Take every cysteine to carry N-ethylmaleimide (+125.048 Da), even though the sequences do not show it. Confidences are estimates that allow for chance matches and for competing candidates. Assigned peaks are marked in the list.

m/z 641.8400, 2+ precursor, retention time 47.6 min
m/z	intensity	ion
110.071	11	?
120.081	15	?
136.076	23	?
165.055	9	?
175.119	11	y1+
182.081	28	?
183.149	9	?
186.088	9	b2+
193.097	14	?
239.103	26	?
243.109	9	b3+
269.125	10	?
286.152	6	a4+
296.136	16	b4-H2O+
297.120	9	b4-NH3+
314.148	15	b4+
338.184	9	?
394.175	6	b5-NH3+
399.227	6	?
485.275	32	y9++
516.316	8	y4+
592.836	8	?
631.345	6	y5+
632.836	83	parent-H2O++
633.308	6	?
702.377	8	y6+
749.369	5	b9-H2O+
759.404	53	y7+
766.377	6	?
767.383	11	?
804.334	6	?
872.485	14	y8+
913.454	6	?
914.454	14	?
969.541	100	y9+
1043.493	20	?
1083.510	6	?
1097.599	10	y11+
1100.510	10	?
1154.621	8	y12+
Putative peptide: QGGAPLGADEVIR
Match confidence: confident, 99%
PTMs: none
Precursor error: -1.8 ppm
Bonds covered: 10 of 12
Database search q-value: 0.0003
Measured neutral mass: 1281.665 Da
Residues whose order the peaks leave open: E10-I12

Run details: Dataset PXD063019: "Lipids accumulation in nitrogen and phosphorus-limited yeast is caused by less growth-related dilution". Species listed for the study: Yarrowia lipolytica and Rhodotorula toruloides. Recorded for this sample: strain: IFO0880; material: cells; method: label-free data-dependent acquisition, Orbitrap Fusion Lumos. Proteolysis: trypsin. Fragmentation was done with HCD.